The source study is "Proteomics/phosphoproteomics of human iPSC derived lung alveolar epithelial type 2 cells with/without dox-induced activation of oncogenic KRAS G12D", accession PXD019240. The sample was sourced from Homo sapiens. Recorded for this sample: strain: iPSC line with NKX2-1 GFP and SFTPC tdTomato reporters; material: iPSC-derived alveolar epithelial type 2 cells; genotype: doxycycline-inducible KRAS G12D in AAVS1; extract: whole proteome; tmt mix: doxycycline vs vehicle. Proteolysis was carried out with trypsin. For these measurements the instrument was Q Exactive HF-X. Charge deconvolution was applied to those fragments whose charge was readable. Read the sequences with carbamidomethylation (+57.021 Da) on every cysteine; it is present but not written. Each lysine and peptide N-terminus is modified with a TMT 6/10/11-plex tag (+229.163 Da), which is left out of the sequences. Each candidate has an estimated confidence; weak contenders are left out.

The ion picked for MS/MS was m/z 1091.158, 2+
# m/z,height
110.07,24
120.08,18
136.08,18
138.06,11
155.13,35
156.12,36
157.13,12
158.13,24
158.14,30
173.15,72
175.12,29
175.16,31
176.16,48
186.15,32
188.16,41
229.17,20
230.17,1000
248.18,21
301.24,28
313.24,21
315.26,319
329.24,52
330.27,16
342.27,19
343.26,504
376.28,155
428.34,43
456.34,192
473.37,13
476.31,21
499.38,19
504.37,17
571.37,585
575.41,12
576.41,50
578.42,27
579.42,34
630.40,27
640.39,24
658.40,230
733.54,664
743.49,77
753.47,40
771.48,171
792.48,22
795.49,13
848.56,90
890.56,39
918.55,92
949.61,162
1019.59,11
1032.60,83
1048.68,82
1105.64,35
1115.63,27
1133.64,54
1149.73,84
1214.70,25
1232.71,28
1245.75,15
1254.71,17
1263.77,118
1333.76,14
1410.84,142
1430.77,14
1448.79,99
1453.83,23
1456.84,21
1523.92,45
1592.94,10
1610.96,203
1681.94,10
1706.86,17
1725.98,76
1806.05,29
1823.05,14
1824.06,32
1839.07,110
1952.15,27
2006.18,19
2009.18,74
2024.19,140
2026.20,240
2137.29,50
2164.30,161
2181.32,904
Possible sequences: {"IIDSLFNTVTDKK": 0.99}
Modifications: only the fixed ones; Molecular formula: C91[13C]12H172N19[15N]3O28; Taxon: Homo sapiens
Peak assignments:
mz,ion
230.17,cleaved tag
2181.32,parent
733.54,y2
571.37,b3
343.26,b1
315.26,a1
658.40,b4
1610.96,y10
456.34,b2
771.48,b5
949.61,y4
376.28,y1
1410.84,y8
1263.77,y7
1839.07,y12
1448.79,b11
918.55,b6
848.56,y3
1149.73,y6
1032.60,b7
1048.68,y5
743.49,a5
1725.98,y11
1133.64,b8
1523.92,y9
428.34,a2
753.47,b5-H2O
890.56,a6
1105.64,a8
1806.05,b12
1232.71,b9
630.40,a4
1115.63,b8-H2O
1214.70,b9-H2O
640.39,b4-H2O
120.08,Imm-F
1245.75,y7-H2O
1333.76,b10
1430.77,b11-H2O
1592.94,y10-H2O